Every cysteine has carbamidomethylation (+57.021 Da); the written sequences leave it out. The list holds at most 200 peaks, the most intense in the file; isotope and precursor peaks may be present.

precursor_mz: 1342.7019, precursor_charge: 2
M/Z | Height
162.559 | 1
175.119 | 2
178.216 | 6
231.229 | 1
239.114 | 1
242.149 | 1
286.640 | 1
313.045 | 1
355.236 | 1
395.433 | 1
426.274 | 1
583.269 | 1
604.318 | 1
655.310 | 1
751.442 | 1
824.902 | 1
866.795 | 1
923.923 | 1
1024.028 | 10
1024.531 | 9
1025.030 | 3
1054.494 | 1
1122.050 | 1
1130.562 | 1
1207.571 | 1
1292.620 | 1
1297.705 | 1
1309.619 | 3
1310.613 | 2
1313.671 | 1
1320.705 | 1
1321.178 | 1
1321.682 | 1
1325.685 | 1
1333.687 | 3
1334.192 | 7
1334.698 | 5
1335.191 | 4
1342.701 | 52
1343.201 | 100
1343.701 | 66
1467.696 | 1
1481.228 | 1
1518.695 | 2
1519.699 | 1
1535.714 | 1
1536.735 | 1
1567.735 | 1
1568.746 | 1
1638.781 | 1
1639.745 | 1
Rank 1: IQLAPDILATLPEPASPGHQSCGRR
Match confidence: highly likely
Could also be: n/a
Precursor mass error: +1.1 ppm
Intensity explained: 91%
Observed mass: 2683.389 Da
Order not fixed by the main ion series: I1-Q2, P5-D6, L8-T10, P12-E13, P14-S16, P17-R24
Ions assigned:
175.12: y1+
242.15: b2+
355.24: b3+
426.27: b4+
655.31: y12++
751.44: b7+
824.90: y15++
1024.03: y19++
1024.53: y19++ iso1
1025.03: y19++ iso2
1054.49: y9+
1309.62: y12+
1310.61: y12+ iso1
1333.69: p-H2O++
1334.19: p-NH3++
1334.70: p-NH3++ iso1
1335.19: p-NH3++ iso2
1342.70: p++
1343.20: p++ iso1
1343.70: p++ iso2
1518.70: y14-NH3+
1519.70: y14-NH3+ iso1
1535.71: y14+

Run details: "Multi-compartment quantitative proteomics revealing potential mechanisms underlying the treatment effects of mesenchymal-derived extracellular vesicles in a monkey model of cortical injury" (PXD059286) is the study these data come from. Organism of origin: Macaca mulatta. Sample details: material: depleted plasma; health: cortical injury of primary motor cortex; time: 14 days after injury (before second infusion). Cleaved with trypsin. The measurements used Orbitrap Fusion Lumos as the mass spectrometer and HCD for fragmentation.